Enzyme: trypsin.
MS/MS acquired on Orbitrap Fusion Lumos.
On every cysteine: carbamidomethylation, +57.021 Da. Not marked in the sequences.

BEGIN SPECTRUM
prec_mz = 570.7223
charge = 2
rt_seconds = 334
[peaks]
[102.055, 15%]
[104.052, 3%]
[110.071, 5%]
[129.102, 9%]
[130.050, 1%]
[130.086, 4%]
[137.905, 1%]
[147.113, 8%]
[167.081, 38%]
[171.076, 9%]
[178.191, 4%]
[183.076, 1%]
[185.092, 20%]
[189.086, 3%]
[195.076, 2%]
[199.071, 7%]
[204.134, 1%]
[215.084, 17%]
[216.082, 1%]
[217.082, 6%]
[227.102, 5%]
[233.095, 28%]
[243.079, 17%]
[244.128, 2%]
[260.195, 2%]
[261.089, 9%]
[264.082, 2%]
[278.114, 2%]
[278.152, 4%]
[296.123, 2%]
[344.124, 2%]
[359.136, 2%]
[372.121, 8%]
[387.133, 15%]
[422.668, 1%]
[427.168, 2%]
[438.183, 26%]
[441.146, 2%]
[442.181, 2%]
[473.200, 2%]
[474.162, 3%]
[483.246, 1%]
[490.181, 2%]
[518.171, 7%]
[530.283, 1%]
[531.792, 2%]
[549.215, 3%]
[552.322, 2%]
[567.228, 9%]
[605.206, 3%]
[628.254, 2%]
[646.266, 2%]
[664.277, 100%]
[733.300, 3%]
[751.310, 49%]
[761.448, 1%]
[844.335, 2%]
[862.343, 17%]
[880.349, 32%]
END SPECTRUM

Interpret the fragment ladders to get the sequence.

The neutral mass is 1139.430 Da for the 2+ precursor at m/z 570.7223.

y ions: C-terminus first, starting mass water plus a proton (19.018):
y1 147.113: +128.095 = K
y2 278.152: +131.039 = M
y3 438.183: +160.031 = C(+57.02)
y4 567.228: +129.045 = E
y5 664.277: +97.049 = P
y6 751.310: +87.033 = S
y7 880.349: +129.039 = E
Spacing between the final y ion and MH+: 260.09 = tentatively E + M, order unknown

What the steps support is [260.09 Da]ESPECMK; they leave the rest open.

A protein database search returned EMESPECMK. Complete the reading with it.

The gap of 260.09 is EM, calculated 260.083.
Total: 1139.430 Da calculated, 1139.430 Da from the precursor.

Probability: 0.99
Matched peaks:
ion	m/z
y5	664.277
y6	751.310
internal SP-H2O	167.081
y7	880.349
a2	233.095
y3	438.183
internal SP	185.092
b2-H2O	243.079
y7-H2O	862.343
internal PEC	387.133
a1	102.055
y4	567.228
y1-H2O	129.102
b2	261.089
b3-H2O	372.121
y1	147.113
internal ES-H2O	199.071
internal PECM	518.171
internal ES	217.082
internal PE	227.102
y1-NH3	130.086
y2	278.152
Imm-M	104.052
internal SPEC	474.162
y4-H2O	549.215
internal ES-CO	189.086
y6-H2O	733.300
y5-H2O	646.266